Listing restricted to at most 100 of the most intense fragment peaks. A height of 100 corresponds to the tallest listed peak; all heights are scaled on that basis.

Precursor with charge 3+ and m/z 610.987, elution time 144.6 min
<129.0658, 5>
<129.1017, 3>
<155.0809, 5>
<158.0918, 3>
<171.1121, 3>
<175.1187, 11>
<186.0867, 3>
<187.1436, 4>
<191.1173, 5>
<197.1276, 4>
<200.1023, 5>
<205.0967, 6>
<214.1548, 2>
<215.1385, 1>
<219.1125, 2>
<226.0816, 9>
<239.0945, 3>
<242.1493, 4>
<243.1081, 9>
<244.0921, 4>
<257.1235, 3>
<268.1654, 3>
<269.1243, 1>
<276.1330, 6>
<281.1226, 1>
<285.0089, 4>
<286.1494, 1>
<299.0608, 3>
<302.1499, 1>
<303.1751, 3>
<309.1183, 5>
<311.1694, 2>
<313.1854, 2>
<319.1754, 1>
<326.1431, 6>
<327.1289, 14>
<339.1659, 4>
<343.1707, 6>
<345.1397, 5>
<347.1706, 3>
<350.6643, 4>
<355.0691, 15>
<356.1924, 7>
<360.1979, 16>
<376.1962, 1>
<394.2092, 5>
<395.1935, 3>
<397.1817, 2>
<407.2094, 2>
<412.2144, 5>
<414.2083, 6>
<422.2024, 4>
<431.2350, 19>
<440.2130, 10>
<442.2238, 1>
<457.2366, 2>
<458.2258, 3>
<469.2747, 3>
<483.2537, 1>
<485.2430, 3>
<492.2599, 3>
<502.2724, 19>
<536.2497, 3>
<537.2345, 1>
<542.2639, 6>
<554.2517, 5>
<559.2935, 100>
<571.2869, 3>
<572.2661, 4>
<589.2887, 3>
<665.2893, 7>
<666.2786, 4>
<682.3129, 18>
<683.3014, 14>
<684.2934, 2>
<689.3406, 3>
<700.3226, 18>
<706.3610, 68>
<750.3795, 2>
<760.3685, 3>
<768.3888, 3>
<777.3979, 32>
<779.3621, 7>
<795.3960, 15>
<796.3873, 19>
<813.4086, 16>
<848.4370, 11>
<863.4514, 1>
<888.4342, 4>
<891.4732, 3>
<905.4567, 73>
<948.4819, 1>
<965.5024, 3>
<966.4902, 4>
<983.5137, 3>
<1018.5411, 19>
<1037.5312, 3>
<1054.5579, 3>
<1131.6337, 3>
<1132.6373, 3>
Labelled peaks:
ion	m/z
y1 +R	175.1187
y2 +Q	303.1751
y3 +G	360.1979
y4 +A	431.2350
y5 +A	502.2724
y6 +G	559.2935
y7 +F	706.3610
y8 +A	777.3979
y9 +A	848.4370
y10 +G	905.4567
y11 +I	1018.5411
y12 +L	1131.6337
b2 +EN	244.0921
b3 +T	345.1397
b4 +L	458.2258
b5 +N	572.2661
b6 +Q	700.3226
b7 +L	813.4086
b9 +IG	983.5137
b10 +A	1054.5579
y1-NH3	158.0918
y2-NH3	286.1494
y3-NH3	343.1707
y4-NH3	414.2083
y5-NH3	485.2430
y6-NH3	542.2639
y7-NH3	689.3406
y8-NH3	760.3685
y10-NH3	888.4342
b2-H2O	226.0816
b3-H2O	327.1289
b4-H2O	440.2130
b5-H2O	554.2517
b6-H2O	682.3129
b6-NH3	683.3014
b7-H2O	795.3960
b7-NH3	796.3873
b9-H2O	965.5024
b9-NH3	966.4902
b10-NH3	1037.5312
int GA	129.0658
int IG	171.1121
int GQ	186.0867
int TL-CO	187.1436
int AF-CO	191.1173
int TL-H2O	197.1276
int GAA	200.1023
int FG	205.0967
int QL-CO	214.1548
int TL	215.1385
int AF	219.1125
int QL	242.1493
int NQ	243.1081
int AGQ	257.1235
int AFG	276.1330
int IGAA	313.1854
int GAAF	347.1706
int LNQ	356.1924
int TLNQ	457.2366
int LNQL	469.2747
y12 iso1	1132.6373
What it could be:
1. ENTLNQLIGAAFGAAGQR | almost certain, 99%
Elemental formula: C78H127N25O26
Monoisotopic mass: 1829.9384 Da
Intensity explained: 84%
Bond coverage: 16 of 17
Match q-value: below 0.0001
Organism: Mytilus edulis
Observed mass: 1829.939 Da
Residues the ladder does not order: E1-N2

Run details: The sample comes from Mytilus edulis. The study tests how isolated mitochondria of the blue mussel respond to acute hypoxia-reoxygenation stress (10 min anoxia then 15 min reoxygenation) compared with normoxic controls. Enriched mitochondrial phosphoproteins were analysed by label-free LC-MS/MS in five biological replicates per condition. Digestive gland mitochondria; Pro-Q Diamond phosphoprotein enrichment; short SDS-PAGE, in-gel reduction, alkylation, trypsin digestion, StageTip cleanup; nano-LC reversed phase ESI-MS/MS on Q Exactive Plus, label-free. Conditions of this sample: material: digestive gland mitochondria; extract: phosphoprotein enrichment; treatment: hypoxia-reoxygenation (10 min anoxia, 15 min reoxygenation). Proteolysis was carried out with trypsin.